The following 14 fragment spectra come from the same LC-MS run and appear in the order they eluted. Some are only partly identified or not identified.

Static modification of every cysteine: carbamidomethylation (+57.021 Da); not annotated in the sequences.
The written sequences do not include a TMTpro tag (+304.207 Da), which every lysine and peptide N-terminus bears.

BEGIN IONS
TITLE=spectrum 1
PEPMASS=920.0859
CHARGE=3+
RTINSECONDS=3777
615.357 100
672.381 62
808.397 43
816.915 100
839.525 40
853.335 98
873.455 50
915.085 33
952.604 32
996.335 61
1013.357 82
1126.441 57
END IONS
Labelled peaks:
ion	m/z
b8^2	615.357
b9^2	672.381
b11-NH3^2	808.397
b11^2	816.915
b5	839.525
y6	853.335
b12^2	873.455
b6	952.604
y7-NH3	996.335
y7	1013.357
y8	1126.441
Matches:
- LHGLNINYNCEICGNY[+79.9663]TYR, probability 45%
- LHGLNINYNCEICGNYTY[+79.9663]R, probability 45%
Localization is not certain.
Precursor neutral mass: 2757.236 Da

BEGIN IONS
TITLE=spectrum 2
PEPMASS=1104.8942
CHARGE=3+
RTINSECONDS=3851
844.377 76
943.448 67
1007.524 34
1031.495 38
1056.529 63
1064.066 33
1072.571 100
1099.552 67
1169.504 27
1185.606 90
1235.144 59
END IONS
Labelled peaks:
ion	m/z
y6	844.377
y7	943.448
b17^2	1007.524
y17^2	1031.495
b18^2	1064.066
y9-NH3	1169.504
b20^2	1185.606
b21^2	1235.144
Matches:
- VIQPHGGGSNPLEGTQHLQDVPY[+79.9663]VMVR, probability 60%
- another sequence or form, probability 40%
Precursor neutral mass: 3311.661 Da

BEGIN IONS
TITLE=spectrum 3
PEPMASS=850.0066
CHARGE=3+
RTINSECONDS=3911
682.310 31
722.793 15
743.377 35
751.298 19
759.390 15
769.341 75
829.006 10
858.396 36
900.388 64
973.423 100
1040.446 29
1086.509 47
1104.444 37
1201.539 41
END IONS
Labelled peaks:
ion	m/z
y6	682.310
b4	743.377
y7	769.341
b5	858.396
y8	900.388
b6	973.423
y10-CH4SO	1040.446
b7	1086.509
y10	1104.444
b8	1201.539
Matches:
- SMGYDDLDY[+79.9663]GM[+15.9949]MSDYGTAR, probability 90%
- SMGYDDLDY[+79.9663]GMM[+15.9949]SDYGTAR, probability 5%
Localization is not certain.
Molecular formula: C97[13C]7H156N23[15N]2O41PS3 | Bond coverage: 9 of 18 | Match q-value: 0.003 | Precursor neutral mass: 2546.998 Da

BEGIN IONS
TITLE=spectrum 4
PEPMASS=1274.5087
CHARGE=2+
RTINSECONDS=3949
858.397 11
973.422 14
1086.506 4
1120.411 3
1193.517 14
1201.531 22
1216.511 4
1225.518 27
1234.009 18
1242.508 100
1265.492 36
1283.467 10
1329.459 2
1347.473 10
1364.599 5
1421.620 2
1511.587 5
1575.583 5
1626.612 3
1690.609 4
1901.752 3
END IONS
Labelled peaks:
ion	m/z
b5	858.397
b6	973.422
b7	1086.506
y10-CH4SO	1120.411
b8	1201.531
precursor-H3PO4^2	1225.518
precursor-CH4SO^2	1242.508
precursor-H2O^2	1265.492
y11-CH4SO	1283.467
y11-H2O	1329.459
y11	1347.473
b9	1364.599
b10	1421.620
y13-CH4SO	1511.587
y13	1575.583
y14-CH4SO	1626.612
y14	1690.609
b14	1901.752
Matches:
- SMGYDDLDYGMM[+15.9949]SDY[+79.9663]GTAR, probability 50%
- SMGYDDLDYGM[+15.9949]MSDY[+79.9663]GTAR, probability 40%
Localization is not certain.
Precursor neutral mass: 2547.003 Da

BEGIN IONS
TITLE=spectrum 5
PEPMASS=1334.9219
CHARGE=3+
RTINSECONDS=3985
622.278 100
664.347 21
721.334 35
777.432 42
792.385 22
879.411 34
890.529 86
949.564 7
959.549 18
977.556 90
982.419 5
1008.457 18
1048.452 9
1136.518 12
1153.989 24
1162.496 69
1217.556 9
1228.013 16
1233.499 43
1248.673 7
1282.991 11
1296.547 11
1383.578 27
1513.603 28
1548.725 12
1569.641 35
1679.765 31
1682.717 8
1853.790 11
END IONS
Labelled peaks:
ion	m/z
y6	622.278
y8	792.385
y9	879.411
b6	890.529
a7	949.564
b7-H2O	959.549
b7	977.556
y19-H2O^2	982.419
y10	1008.457
y20^2	1048.452
y11	1136.518
y22-NH3^2	1153.989
y22^2	1162.496
y23^2	1228.013
b10	1248.673
y12	1296.547
y13	1383.578
y28^2	1513.603
b12	1548.725
y15	1569.641
b13	1679.765
y16	1682.717
y18	1853.790
Matches:
- GSQSLLSPSSGY[+79.9663]MPMNQGNLGESCQESAVSGSSER, probability 60%
- GSQSLLSPSS[+79.9663]GYMPMNQGNLGESCQESAVSGSSER, probability 20%
- GSQSLLSPS[+79.9663]SGYMPMNQGNLGESCQESAVSGSSER, probability 15%
Localization is not certain.
Precursor neutral mass: 4001.744 Da

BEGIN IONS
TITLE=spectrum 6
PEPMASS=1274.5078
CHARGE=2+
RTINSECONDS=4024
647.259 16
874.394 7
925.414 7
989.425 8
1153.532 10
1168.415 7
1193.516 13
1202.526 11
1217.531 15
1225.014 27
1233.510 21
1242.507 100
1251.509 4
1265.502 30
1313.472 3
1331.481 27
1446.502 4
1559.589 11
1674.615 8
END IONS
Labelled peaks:
ion	m/z
y5	647.259
b5	874.394
b6	989.425
b8-CH4SO	1153.532
y10	1168.415
b8	1217.531
precursor-CH4SO^2	1242.507
precursor-H2O^2	1265.502
y11-H2O	1313.472
y11	1331.481
y12	1446.502
y13	1559.589
y14	1674.615
Matches:
- SM[+15.9949]GYDDLDYGMMSDY[+79.9663]GTAR, probability 85%
- another sequence or form, probability 15%
Molecular formula: C97[13C]7H156N23[15N]2O41PS3 | Bond coverage: 6 of 18 | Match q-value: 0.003 | Precursor neutral mass: 2547.001 Da

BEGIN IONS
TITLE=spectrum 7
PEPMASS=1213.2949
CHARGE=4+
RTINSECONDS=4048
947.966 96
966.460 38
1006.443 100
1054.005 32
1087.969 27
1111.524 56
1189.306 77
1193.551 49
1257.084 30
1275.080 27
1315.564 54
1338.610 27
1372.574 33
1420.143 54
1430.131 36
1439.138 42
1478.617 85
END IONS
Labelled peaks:
ion	m/z
b13^2	947.966
y17^2	1006.443
b15^2	1054.005
y18^2	1087.969
b16^2	1111.524
b18^2	1257.084
b19^2	1338.610
y22^2	1372.574
b20^2	1420.143
y24^2	1478.617
Matches:
- RVPEYYGPYSSQYPDDYQYYPPGVRPESICSMPAY[+79.9663]DR, probability 35%
- RVPEYYGPYSSQYPDDYQYY[+79.9663]PPGVRPESICSMPAYDR, probability 15%
- another sequence or form, probability 50%
Localization is not certain.
Precursor neutral mass: 4849.150 Da

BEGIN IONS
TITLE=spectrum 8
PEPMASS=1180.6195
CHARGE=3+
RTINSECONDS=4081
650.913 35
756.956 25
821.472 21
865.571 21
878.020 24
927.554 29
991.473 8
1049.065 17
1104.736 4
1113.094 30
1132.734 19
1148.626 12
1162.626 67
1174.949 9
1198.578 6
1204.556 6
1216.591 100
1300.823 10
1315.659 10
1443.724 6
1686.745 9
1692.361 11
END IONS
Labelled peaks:
ion	m/z
b8^2	650.913
b10^2	756.956
b11^2	821.472
b3	865.571
b12^2	878.020
b13^2	927.554
y10	991.473
b14^2	1049.065
a6	1104.736
b15^2	1113.094
b6	1132.734
b16^2	1162.626
precursor-NH3^3	1174.949
y12-H2O	1198.578
y22^2	1204.556
y12	1216.591
b8	1300.823
y13	1315.659
y14	1443.724
y15	1686.745
Matches:
- AGKPGLPAPDELVY[+79.9663]QVPQSTQEVSGAGR, probability 90%
Molecular formula: C140[13C]14H250N37[15N]4O51P | Bond coverage: 11 of 27 | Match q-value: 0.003 | Precursor neutral mass: 3538.837 Da

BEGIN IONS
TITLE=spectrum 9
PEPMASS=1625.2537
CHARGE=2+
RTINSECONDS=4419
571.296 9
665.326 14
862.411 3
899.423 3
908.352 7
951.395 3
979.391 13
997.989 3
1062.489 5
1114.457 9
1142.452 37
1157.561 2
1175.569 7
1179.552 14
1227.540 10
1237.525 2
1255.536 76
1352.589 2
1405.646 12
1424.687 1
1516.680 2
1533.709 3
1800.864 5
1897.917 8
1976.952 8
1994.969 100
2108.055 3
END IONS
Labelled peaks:
ion	m/z
y5	571.296
b4	665.326
y8	862.411
b5	908.352
a6	951.395
b6	979.391
y19^2	997.989
a7	1114.457
b7	1142.452
y11	1179.552
a8	1227.540
b8-H2O	1237.525
b8	1255.536
b9	1352.589
y13	1405.646
y14-NH3	1516.680
y14	1533.709
y17	1800.864
y18	1897.917
y19-H2O	1976.952
y19	1994.969
y20	2108.055
Matches:
- GGMDY[+79.9663]AYIPPPGLQPEPGYGYAPNQGR, probability 90%
Molecular formula: C138[13C]7H211N34[15N]2O45PS | Bond coverage: 12 of 26 | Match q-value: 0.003 | Precursor neutral mass: 3248.493 Da

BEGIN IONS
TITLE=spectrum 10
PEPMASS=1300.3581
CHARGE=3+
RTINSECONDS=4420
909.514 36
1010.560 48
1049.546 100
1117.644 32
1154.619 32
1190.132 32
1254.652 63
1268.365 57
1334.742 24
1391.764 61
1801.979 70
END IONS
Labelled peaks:
ion	m/z
y9	909.514
y10	1010.560
b14^2	1049.546
y19^2	1117.644
b16^2	1154.619
b17^2	1190.132
b18^2	1254.652
y13	1334.742
y14	1391.764
y18	1801.979
Matches:
- GVNIGGAGSY[+79.9663]IYEKPLAEGPQVTGPIEVPAAR, probability 70%
- GVNIGGAGSYIY[+79.9663]EKPLAEGPQVTGPIEVPAAR, probability 15%
- another sequence or form, probability 15%
Localization is not certain.
Precursor neutral mass: 3898.052 Da

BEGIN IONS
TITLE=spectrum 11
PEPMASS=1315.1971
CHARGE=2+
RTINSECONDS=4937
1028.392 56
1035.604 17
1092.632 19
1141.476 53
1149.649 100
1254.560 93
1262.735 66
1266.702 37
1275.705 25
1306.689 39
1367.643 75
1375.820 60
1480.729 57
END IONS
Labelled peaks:
ion	m/z
b5	1028.392
y9	1035.604
y10	1092.632
b6	1141.476
y11	1149.649
b7	1254.560
y12	1262.735
b8	1367.643
y13	1375.820
b9	1480.729
Matches:
- SY[+79.9663]DYDLIIIGGGSGGLAAAK, probability 45%
- SYDY[+79.9663]DLIIIGGGSGGLAAAK, probability 45%
Localization is not certain.
Precursor neutral mass: 2628.380 Da

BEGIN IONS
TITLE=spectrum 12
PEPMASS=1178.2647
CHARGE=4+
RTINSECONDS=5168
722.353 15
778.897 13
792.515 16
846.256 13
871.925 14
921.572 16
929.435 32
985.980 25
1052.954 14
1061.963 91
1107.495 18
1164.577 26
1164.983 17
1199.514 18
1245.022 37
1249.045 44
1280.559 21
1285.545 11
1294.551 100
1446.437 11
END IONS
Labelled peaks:
ion	m/z
b10^2	722.353
b11^2	778.897
y4	792.515
b13^2	871.925
y5	921.572
b14^2	929.435
b15^2	985.980
y15-H2O^2	1052.954
y15^2	1061.963
b16^2	1107.495
y6	1164.577
b18^2	1245.022
y18^2	1249.045
b19-H2O^2	1285.545
b19^2	1294.551
Matches:
- SLEELADEHDLGEDIY[+79.9663]DCVPCEDGGDDIY[+79.9663]EDIIK, probability 90%
Molecular formula: C182[13C]14H301N41[15N]4O80P2S2 | Bond coverage: 11 of 33 | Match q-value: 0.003 | Precursor neutral mass: 4709.030 Da

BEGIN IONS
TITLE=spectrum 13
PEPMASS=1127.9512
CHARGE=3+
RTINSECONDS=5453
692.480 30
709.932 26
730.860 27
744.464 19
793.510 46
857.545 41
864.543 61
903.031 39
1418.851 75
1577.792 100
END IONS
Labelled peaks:
ion	m/z
y11^2	709.932
b5	744.464
y4	793.510
b6	857.545
y5	864.543
y15^2	903.031
y11	1418.851
b12	1577.792
Matches:
- IPTAGIY[+79.9663]GASYVPFAAPATATIATLQK, probability 35%
- IPTAGIYGASY[+79.9663]VPFAAPATATIATLQK, probability 25%
- another sequence or form, probability 40%
Localization is not certain.
Precursor neutral mass: 3380.832 Da

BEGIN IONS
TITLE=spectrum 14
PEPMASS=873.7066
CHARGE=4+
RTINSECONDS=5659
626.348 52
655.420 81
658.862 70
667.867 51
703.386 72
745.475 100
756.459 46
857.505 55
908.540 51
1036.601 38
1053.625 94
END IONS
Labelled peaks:
ion	m/z
b4	745.475
y4	756.459
y5	857.505
b5	908.540
b6	1036.601
y7	1053.625
Matches:
- VDLIYQNTTAMTIY[+79.9663]ENLAPVTTFGK, probability 70%
- VDLIYQNTT[+79.9663]AMTIYENLAPVTTFGK, probability 10%
- VDLIYQNT[+79.9663]TAMTIYENLAPVTTFGK, probability 10%
Localization is not certain.
Precursor neutral mass: 3490.797 Da

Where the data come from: Source species: Homo sapiens. Phosphoproteomics study of how lung adenocarcinoma cells with ROS1 fusions adapt their signalling shortly after ALK/ROS1 kinase inhibition, focusing on Mig6 and EGFR feedback. Patient-derived ROS1 fusion cells (Cuto28) were treated with DMSO, afatinib, crizotinib or entrectinib, alone or combined with afatinib, in triplicate. The samples were TMT-multiplexed with a pooled boosting channel and profiled for tyrosine and global phosphorylation. Sample details: strain: Cuto28 (ROS1 fusion lung adenocarcinoma cell line); material: cells. The proteins were cleaved with trypsin. The measurements were made on Q Exactive.